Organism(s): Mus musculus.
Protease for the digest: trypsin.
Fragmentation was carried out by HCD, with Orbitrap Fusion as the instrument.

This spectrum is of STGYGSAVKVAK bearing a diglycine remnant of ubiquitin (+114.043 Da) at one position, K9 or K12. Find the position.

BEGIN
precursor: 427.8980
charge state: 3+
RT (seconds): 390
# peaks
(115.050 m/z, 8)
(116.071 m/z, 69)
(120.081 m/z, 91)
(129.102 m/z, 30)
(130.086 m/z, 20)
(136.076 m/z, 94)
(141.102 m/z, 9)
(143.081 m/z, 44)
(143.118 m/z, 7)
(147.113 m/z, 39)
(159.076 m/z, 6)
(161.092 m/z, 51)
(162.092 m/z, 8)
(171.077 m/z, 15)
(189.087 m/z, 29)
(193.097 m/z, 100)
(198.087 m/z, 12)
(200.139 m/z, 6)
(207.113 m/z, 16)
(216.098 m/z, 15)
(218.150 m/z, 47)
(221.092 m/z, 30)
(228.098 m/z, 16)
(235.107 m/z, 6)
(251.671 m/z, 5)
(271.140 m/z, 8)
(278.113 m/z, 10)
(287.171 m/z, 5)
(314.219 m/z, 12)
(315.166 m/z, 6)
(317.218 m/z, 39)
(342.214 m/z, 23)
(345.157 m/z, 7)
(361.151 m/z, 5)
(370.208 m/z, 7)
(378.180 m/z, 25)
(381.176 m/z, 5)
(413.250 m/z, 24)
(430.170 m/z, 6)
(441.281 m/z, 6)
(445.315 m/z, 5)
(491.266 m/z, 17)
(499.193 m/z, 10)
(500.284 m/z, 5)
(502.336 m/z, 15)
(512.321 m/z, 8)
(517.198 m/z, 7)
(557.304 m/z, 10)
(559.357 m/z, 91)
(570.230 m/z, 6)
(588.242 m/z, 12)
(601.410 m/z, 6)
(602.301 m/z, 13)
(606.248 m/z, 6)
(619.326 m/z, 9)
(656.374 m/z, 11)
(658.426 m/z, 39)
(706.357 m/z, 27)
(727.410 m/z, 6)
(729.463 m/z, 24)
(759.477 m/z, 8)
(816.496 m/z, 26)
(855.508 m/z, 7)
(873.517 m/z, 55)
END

Localization to K9 is in line with y1 at 147.113, y2 at 218.150 and y3 at 317.218; localization to K12 is not. K9 bears the modification, and the peptide is STGYGSAVK(gg)VAK.

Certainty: 0.99
Peak annotations: y1-18 at 129.102; y1-17 at 130.086; imm. Y at 136.076; y1 at 147.113; internal-TG at 159.076; a2 at 161.092; b2-18 at 171.077; b2 at 189.087; internal-GY-28 at 193.097; internal-GSA-18 at 198.087; y2-18 at 200.139; internal-GSA at 216.098; y2 at 218.150; internal-GY at 221.092; b3-18 at 228.098; internal-GYG at 278.113; internal-VK(gg)-28 at 314.219; internal-GSAV at 315.166; y3 at 317.218; internal-VK(gg) at 342.214; internal-AVK(gg) at 413.250; internal-VK(gg)V at 441.281; internal-SAVK(gg) at 500.284; internal-AVK(gg)V at 512.321; y4 at 559.357; b7-18 at 606.248; y5 at 658.426; y6 at 729.463; y7 at 816.496; y8-18 at 855.508; y8 at 873.517